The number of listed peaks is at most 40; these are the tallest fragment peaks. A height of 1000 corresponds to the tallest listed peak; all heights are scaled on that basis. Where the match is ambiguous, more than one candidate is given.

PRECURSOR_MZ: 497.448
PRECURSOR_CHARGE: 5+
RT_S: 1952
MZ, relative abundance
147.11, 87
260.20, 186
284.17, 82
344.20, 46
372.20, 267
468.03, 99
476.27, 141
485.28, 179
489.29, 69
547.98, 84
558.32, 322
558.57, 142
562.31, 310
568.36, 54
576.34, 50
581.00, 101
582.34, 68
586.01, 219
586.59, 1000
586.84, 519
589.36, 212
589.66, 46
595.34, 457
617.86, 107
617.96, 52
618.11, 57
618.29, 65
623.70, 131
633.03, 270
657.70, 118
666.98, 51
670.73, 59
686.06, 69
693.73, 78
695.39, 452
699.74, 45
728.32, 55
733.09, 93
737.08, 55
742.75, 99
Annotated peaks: 147.11: y1 | 284.17: y2 | 728.32: y6 | 617.96: y17(3+) | 666.98: y18(3+) | 372.20: b3 | 485.28: b4 | 344.20: a3 | 618.29: y17(3+)+i
Proposed sequence: RNTLFGTFHVAHSSSLDDVDHK (highly likely)
Chemical formula: C108H163N33O35
Theoretical neutral mass: 2482.1989 Da
Backbone bonds with an ion: 6 of 21
Order taken from the database: R1-T3, G6-L16, D17-D20

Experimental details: Species in the dataset: Homo sapiens and Mus musculus. Sample details: genotype: JMJD5 catalytically dead mutant. Proteins were proteolysed with trypsin. Instrument used: Orbitrap Fusion Lumos. Fragmentation used: HCD.